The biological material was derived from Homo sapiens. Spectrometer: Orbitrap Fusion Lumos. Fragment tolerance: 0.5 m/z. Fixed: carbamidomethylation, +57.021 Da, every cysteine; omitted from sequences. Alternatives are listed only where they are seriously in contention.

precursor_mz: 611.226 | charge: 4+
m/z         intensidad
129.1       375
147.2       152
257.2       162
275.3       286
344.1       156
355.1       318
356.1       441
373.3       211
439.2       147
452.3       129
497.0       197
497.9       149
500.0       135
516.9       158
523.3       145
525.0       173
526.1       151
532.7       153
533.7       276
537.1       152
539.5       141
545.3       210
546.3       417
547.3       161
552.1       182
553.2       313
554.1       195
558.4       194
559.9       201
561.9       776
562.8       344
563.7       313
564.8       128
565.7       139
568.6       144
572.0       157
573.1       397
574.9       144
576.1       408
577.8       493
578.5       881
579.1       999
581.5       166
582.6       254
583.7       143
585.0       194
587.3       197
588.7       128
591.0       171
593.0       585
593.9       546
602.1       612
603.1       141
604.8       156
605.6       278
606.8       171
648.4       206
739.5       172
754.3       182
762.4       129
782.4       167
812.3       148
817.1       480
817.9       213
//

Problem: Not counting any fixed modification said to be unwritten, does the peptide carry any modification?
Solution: Yes. The peptide carries the following: phosphorylation on S2.

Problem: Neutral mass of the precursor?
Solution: Using (m/z − 1.00728) × 4, the mass is 2440.875 Da.

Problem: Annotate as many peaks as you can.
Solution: 147.2 is y1; 275.3 is y2; 576.1 is y5; 762.4 is y13++; 812.3 is b13++; 257.2 is y2-H2O; 648.4 is b11-H3PO4++; 129.1 is a1 or y1-H2O

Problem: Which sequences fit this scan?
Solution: RS(ph)AHEEEEDDDDDDQGEDKK
Estimated confidence: near certain